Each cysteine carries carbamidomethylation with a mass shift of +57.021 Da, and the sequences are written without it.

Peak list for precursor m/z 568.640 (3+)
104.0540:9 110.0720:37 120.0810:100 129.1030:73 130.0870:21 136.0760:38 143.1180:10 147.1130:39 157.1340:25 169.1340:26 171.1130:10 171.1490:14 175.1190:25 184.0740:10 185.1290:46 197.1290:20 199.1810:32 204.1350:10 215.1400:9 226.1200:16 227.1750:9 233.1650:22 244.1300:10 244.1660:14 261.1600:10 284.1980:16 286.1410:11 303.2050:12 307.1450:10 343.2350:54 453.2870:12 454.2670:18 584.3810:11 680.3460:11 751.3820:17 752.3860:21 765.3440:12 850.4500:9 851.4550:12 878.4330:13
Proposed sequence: ILDKMEADGFIQPVK
Conf.: 90%
Formula: C77H126N18O23S | Monoisotopic mass: 1702.8964 Da | Explained intensity: 42% | Backbone bonds with an ion: 4 of 14 | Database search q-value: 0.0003 | Source protein: ATP-binding cassette sub-family F member 2 (NCU08920, Q1K670) | Position in protein: 358-372 | Organism: Neurospora crassa | Precursor neutral mass: 1702.898 Da
Labelled peaks:
104.0540 9 immonium M
110.0720 37 ?
120.0810 100 immonium F
129.1030 73 y1-H2O
130.0870 21 y1-NH3
136.0760 38 ?
143.1180 10 ?
147.1130 39 y1
157.1340 25 ?
169.1340 26 ?
171.1130 10 ?
171.1490 14 ?
175.1190 25 ?
184.0740 10 ?
185.1290 46 ?
197.1290 20 ?
199.1810 32 a2
204.1350 10 ?
215.1400 9 ?
226.1200 16 ?
227.1750 9 b2
233.1650 22 ?
244.1300 10 ?
244.1660 14 ?
261.1600 10 ?
284.1980 16 ?
286.1410 11 ?
303.2050 12 ?
307.1450 10 ?
343.2350 54 y3
453.2870 12 ?
454.2670 18 y4-NH3
584.3810 11 y5
680.3460 11 ?
751.3820 17 ?
752.3860 21 ?
765.3440 12 ?
850.4500 9 ?
851.4550 12 ?
878.4330 13 ?

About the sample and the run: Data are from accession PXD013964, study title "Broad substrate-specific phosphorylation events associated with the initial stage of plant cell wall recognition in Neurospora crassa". The sample was sourced from Neurospora crassa. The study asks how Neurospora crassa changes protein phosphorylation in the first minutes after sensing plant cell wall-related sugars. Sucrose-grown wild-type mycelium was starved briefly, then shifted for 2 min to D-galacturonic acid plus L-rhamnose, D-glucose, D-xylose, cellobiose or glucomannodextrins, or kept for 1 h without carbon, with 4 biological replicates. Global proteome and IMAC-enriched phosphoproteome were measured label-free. The sample: strain: FGSC 2489; genotype: wild type; medium: Vogel's salts, pre-grown on 2% sucrose; treatment: cellobiose; dose: 0.5%; time: 2 minute. The protease here was trypsin. These spectra were measured on Q Exactive.